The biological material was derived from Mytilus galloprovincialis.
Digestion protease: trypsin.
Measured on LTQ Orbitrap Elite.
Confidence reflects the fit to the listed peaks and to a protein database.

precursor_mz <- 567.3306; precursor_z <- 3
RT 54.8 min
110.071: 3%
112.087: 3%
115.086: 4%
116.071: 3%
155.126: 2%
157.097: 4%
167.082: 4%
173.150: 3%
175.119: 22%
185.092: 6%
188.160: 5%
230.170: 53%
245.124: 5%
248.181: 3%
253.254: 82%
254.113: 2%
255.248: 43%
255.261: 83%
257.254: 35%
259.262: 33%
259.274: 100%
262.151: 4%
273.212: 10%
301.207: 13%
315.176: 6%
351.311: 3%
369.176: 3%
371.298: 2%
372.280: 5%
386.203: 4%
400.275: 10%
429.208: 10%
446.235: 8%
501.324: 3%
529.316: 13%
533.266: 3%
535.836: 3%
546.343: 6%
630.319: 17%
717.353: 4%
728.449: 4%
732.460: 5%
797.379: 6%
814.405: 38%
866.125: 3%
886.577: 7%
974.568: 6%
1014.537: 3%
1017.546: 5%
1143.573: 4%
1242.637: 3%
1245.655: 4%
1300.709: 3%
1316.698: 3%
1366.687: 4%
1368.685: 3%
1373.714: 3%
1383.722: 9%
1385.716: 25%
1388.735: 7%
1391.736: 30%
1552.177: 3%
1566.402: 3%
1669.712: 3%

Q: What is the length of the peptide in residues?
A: Residues: 12.

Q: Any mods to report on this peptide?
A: Yes, a TMT 6/10/11-plex tag on the N-terminus and a TMT 6/10/11-plex tag on K4.

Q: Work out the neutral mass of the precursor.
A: That works out to 1698.970 Da: (m/z − 1.00728) × 3.

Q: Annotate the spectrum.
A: 175.119 is y1 +R, 262.151 is y2 +S, 446.235 is y4 +PS, 533.266 is y5 +S, 630.319 is y6 +P, 717.353 is y7 +S, 814.405 is y8 +P, 1300.709 is y10 +EK(+229.16), 301.207 is b1 +(+229.16)-A, 400.275 is b2 +V, 529.316 is b3 +E, 886.577 is b4 +K(+229.16), 535.836 is b6^2+ +PS, 245.124 is y2-NH3, 429.208 is y4-NH3, 797.379 is y8-NH3, 273.212 is a1, 372.280 is a2, 501.324 is a3, 369.176 is int(PSPS), 112.087 is imm(R-NH3), 230.170 is cleaved tag

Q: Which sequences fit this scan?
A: (+229.16)-AVEK(+229.16)PSPSPSSR (confidence 0.99)